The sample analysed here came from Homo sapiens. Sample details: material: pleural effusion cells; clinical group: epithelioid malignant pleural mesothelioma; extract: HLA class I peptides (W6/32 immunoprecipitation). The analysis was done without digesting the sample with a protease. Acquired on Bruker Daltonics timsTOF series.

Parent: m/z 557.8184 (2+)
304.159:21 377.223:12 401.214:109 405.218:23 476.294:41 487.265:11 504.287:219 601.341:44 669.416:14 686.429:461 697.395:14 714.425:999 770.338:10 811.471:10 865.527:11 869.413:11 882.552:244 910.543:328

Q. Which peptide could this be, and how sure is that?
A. RTFVPIPVW [0.99]

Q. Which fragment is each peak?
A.
714.425	b(6)
686.429	a(6)
910.543	b(8)
882.552	a(8)
504.287	b(4)
401.214	y(3)
601.341	b(5)
476.294	a(4)
405.218	b(3)
304.159	y(2)
697.395	b(6)-17
377.223	a(3)
487.265	b(4)-17
811.471	b(7)

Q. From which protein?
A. E3 ubiquitin-protein ligase RNFT1 (RNFT1, Q5M7Z0), residues 297 to 305.

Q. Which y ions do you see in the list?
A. y2 and y3.

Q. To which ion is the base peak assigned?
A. You are looking at b(6) at m/z 714.425, which corresponds to the first 6 residues (RTFVPI), charge 1+.